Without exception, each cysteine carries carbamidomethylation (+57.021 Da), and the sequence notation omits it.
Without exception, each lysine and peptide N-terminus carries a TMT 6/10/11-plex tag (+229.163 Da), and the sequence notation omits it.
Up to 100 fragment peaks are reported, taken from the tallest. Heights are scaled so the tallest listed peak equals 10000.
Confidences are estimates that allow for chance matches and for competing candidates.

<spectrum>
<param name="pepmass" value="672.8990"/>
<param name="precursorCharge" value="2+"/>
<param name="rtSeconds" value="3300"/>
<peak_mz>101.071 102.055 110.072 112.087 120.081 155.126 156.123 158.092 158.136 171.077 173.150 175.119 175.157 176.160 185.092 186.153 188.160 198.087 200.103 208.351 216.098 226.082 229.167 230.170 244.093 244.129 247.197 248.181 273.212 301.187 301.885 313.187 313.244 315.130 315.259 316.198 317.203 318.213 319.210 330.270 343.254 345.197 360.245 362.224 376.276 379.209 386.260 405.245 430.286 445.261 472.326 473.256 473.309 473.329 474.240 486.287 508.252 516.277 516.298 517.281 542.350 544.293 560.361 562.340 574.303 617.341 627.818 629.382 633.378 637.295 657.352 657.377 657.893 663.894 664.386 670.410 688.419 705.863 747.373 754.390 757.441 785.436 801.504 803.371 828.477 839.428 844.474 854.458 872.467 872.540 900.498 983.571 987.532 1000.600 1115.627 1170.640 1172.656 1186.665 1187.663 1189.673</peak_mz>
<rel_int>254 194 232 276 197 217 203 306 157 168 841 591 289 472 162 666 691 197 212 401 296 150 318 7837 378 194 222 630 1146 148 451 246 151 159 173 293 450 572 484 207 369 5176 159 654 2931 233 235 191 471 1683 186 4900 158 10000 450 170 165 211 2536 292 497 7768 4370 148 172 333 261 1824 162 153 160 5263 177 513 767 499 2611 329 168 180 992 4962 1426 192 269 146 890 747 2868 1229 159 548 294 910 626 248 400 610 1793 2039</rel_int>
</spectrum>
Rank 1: DQAIQSPK 0.99
Chemical formula: C53[13C]8H103N13[15N]2O18; Calculated mass: 1343.7815 Da; Precursor mass error: +1.5 ppm; Backbone bonds with an ion: 7 of 7; Species: Mus musculus; Order taken from the database: none
Assignments: immonium Q (101.071) | internal SP (185.092) | internal QS-18 (198.087) | internal QA (200.103) | internal QS (216.098) | intact tag (230.170) | internal QAI (313.187) | a1 (317.203) | b1 (345.197) | y1 (376.276) | a2 (445.261) | b2 (473.256) | y2 (473.329) | a3 (516.298) | y3-18 (542.350) | b3 (544.293) | y3 (560.361) | a4 (629.382) | b4 (657.377) | precursor-18^2+ (663.894) | precursor-17^2+ (664.386) | y4-18 (670.410) | y4 (688.419) | a5 (757.441) | b5 (785.436) | y5 (801.504) | a6 (844.474) | b6-18 (854.458) | b6 (872.467) | y6 (872.540) | y7-17 (983.571) | y7 (1000.600)

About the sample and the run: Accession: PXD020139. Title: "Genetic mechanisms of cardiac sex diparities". The sample was taken from Mus musculus. Sample details: material: heart; mixed conditions: sexes and strains or genotypes in one TMT set; fraction: 3. Protease used: trypsin. Precursors were fragmented using HCD; instrument: Q Exactive HF.